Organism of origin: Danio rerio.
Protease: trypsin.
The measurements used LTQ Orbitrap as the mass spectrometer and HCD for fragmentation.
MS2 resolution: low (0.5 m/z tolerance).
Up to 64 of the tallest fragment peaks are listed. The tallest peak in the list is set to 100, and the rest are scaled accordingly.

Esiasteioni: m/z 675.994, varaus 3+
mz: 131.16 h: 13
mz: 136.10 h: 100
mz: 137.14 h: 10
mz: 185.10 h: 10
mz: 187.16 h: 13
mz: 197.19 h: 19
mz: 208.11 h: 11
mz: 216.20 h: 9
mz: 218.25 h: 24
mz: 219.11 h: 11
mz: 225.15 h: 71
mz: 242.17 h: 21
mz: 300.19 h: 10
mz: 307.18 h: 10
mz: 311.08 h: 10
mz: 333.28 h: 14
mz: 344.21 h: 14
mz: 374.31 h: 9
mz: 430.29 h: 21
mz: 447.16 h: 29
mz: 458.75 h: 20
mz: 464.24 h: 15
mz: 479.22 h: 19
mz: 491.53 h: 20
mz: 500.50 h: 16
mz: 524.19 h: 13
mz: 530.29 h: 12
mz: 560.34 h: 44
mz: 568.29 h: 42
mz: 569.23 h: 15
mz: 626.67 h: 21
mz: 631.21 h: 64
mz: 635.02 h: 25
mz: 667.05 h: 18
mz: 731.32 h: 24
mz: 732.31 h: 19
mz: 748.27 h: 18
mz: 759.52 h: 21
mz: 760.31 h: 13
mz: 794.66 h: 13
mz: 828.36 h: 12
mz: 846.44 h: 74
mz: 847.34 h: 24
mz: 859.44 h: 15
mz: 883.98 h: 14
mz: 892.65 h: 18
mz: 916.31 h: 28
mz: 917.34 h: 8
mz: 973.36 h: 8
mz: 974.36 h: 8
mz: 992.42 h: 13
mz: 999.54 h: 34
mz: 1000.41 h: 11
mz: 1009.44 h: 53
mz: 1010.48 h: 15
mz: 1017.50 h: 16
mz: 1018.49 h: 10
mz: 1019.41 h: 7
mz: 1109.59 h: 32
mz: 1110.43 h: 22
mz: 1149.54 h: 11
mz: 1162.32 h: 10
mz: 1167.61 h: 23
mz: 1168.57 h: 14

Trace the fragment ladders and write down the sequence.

Neutral precursor mass: 2024.960 Da, from m/z 675.994 at charge 3+.

y fragments, read from the C-terminus, starting with one water and one proton (19.018):
y2 218.25: +199.23 = tentatively A + K/Q, order unknown
y3 333.28: +115.03 = D
y4 447.16: +113.88 = N
y5 560.34: +113.18 = L/I
y6 631.21: +70.87 = A
y7 759.52: +128.31 = K/Q
y8 846.44: +86.92 = S
y9 1009.44: +163.00 = Y
y11 1167.61: +158.17 = tentatively A + S, or G + T, order unknown
Delta mass, final y ion to intact peptide (MH+): 858.36 = a gap, left open

From a start of one proton (1.007), the b ions read from the N-terminal end:
b2 225.15: +224.14 = tentatively H + S, order unknown
b(n) 568.29: +343.14 = a gap, left open
b(n) 731.32: +163.03 = Y
b(n) 859.44: +128.12 = K/Q
b(n) 916.31: +56.87 = G
b(n) 1017.50: +101.19 = T

Partial sequence: [gap 224.14][gap 343.14]Y(K/Q)GTYS(K/Q)ALND[gap 199.23]. Each L may be isoleucine.

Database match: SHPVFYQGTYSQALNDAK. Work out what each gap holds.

The gap of 224.14 is SH, calculated 224.091.
The gap of 343.14 is PVF, calculated 343.190.
The gap of 199.23 is AK, calculated 199.132.
The peptide's calculated mass is 2024.959 Da.

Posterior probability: 0.99
Fragment ions:
  136.10 Y immonium
  197.19 a2
  218.25 y2
  225.15 b2
  333.28 y3
  430.29 b7^2+ or y4-17
  447.16 y4
  458.75 b8^2+
  560.34 y5
  568.29 b5
  569.23 b5 M+1
  631.21 y6
  731.32 b6
  759.52 y7
  828.36 y8-18
  846.44 y8
  859.44 b7
  916.31 b8
  917.34 b8 M+1
  999.54 b9-18
  1000.41 b9-18 M+1
  1009.44 y9
  1010.48 y9 M+1
  1017.50 b9
  1018.49 b9 M+1
  1167.61 y11
  1168.57 y11 M+1